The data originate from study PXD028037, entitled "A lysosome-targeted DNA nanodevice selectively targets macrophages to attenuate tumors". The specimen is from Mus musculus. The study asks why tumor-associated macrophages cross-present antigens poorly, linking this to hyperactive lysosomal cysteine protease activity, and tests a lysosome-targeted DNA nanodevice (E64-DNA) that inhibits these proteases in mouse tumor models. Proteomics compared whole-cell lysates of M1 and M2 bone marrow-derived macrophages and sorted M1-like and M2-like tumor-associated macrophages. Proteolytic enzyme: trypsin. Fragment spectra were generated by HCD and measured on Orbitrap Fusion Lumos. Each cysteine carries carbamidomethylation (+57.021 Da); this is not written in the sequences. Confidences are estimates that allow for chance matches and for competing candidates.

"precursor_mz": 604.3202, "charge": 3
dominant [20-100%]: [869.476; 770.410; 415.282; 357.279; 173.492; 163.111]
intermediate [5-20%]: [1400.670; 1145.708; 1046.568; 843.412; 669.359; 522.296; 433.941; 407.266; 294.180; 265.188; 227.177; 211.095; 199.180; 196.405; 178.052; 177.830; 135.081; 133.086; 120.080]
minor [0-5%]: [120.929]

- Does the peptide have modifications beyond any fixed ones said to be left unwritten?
  No modification to report.

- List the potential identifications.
  LLDTDLDGVVTFDLFK - very high

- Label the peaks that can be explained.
  imm(F) = 120.080, a2 = 199.180, b2 = 227.177, y2 = 294.180, y3 = 407.266, y4 = 522.296, y5 = 669.359, y6 = 770.410, b8 = 843.412, y7 = 869.476

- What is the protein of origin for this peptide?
  Calpain-1 catalytic subunit (Capn1, O35350), residues 690 to 705.

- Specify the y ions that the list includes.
  y2, y3, y4, y5, y6 and y7.

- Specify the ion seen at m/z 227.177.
  The identity of the m/z 227.177 peak is b2: the first 2 residues (LL), charge 1+.

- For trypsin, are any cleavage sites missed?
  There are none.